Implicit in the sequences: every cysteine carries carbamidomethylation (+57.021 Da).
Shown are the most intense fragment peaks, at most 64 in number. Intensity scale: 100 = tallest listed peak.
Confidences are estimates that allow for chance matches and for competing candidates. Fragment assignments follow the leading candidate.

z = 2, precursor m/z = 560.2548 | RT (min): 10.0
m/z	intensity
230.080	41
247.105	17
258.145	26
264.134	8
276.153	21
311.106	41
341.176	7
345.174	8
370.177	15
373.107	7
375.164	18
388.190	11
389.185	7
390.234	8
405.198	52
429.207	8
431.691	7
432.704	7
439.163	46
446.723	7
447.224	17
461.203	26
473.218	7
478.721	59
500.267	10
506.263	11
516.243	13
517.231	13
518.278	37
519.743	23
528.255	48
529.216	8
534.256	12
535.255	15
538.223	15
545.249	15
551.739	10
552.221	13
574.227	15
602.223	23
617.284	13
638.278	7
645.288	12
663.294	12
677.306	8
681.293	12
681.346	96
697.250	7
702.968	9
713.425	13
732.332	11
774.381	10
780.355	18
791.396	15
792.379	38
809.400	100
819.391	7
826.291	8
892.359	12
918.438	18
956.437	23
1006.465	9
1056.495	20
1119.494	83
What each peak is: y2 +EK at 276.153; y3 +E at 405.198; y4 +L at 518.278; y5 +Y at 681.346; y5++ at 341.176; y6 +Q at 809.400; y7 +M[Oxidation] at 956.437; y7++ at 478.721; b2 +YM[Oxidation] at 311.106; b3 +Q at 439.163; b4 +Y at 602.223; y2-H2O at 258.145; y4-H2O at 500.267; y6-H2O at 791.396; y6-NH3 at 792.379; y7-CH4SO++ at 446.723; b2-CH4SO at 247.105; b3-CH4SO at 375.164; b6-CH4SO at 780.355; a4 at 574.227; prec-CH4SO++ at 528.255; prec-NH3++ at 551.739; prec at 1119.494; internal-QYLE at 534.256
Best match: YM[Oxidation]QYLEEK (99%)
Theoretical neutral mass: 1118.4954 Da
Intensity explained: 63%
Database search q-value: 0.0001
Source protein: Probable mannosyltransferase KTR4 (KTR4, P38131)
Location: 367-374
Neutral mass: 1118.495 Da
Order not fixed by the main ion series: E7-K8

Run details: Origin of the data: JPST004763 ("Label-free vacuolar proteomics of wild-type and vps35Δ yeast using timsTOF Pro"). The specimen is from Saccharomyces cerevisiae. Sample conditions: strain: BY4741; material: isolated vacuoles; genotype: vps35 deletion; time: stationary phase. Digestion enzyme: trypsin. MS used: timsTOF Pro.